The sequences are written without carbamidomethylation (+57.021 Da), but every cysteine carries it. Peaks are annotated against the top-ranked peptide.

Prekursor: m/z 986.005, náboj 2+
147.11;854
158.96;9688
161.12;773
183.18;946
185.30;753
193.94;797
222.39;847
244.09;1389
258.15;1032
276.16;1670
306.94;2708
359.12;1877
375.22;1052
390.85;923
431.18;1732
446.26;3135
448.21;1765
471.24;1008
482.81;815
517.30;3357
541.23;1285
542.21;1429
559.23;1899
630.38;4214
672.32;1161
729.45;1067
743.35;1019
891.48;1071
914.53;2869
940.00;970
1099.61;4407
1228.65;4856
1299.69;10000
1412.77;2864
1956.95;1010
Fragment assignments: y1 at 147.11; internal-DQ at 244.09; y2-H2O at 258.15; y2 at 276.16; internal-DDQ at 359.12; y3 at 375.22; b4 at 431.18; y4 at 446.26; y5 at 517.30; b5-H2O at 541.23; b5-NH3 at 542.21; b5 at 559.23; y6 at 630.38; b6 at 672.32; y7 at 729.45; b7 at 743.35; y9 at 914.53; y11 at 1099.61; y12 at 1228.65; y13 at 1299.69; y14 at 1412.77
Candidate peptides:
1. LSDDQLAENANAVIAAVEK, 99%
Mods: none
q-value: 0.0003
Precursor neutral mass: 1969.995 Da

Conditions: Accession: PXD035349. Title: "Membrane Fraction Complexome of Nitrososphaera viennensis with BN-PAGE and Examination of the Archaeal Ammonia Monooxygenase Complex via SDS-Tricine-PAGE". Source organism: Nitrososphaera viennensis EN76. The study characterises the membrane protein complexes of the ammonia-oxidizing archaeon Nitrososphaera viennensis to determine the subunit composition of the ammonia monooxygenase (AMO) complex. Membrane proteins from bioreactor-grown cells were separated by blue native PAGE, and gel bands were analysed by proteomics. The main AMO band was further resolved by SDS-Tricine-PAGE, and an AmoC band was digested with trypsin, chymotrypsin or GluC to distinguish AmoC homologs. Sample details: strain: EN76; material: membrane fraction; medium: freshwater medium with ammonium chloride and pyruvate; setting: continuous bioreactor culture; extract: n-dodecyl-beta-D-maltoside solubilised membrane proteins, gel bands. Proteolytic enzyme: trypsin. These spectra were measured on Q Exactive HF. Fragments with a clear isotope pattern were recalculated as singly charged ions.